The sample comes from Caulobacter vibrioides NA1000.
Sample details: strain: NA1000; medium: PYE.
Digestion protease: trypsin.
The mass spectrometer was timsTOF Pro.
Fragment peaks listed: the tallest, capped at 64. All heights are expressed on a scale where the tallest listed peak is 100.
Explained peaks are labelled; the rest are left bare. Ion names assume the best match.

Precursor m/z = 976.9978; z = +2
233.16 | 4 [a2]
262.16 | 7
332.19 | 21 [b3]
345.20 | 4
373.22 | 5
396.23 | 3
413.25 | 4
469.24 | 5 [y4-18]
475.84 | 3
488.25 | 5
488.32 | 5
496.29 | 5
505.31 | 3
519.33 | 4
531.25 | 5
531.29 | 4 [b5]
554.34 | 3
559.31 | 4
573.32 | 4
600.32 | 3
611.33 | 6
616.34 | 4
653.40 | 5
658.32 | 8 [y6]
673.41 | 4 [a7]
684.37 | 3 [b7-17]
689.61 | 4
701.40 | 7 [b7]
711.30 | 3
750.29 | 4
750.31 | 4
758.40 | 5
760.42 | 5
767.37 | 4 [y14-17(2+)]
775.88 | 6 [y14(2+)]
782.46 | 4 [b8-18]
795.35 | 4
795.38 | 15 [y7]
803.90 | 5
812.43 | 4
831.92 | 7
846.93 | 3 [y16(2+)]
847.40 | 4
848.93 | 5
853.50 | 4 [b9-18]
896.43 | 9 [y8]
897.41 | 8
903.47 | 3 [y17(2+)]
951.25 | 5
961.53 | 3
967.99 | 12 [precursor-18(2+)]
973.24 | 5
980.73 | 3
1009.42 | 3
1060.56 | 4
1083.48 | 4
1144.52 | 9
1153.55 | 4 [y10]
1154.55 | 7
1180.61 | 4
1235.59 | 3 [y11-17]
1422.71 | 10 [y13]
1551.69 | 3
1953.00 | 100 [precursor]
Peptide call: FLAAQGLVAWTHGNNPEK
Estimated probability: 99%
Also possible: none
PTMs: none
Calculated mass: 1951.9904 Da
Intensity explained: 55%
Taxon: Caulobacter vibrioides
Measured neutral mass: 1951.981 Da
Order taken from the database: G6-L7, A9-W10, G13-K18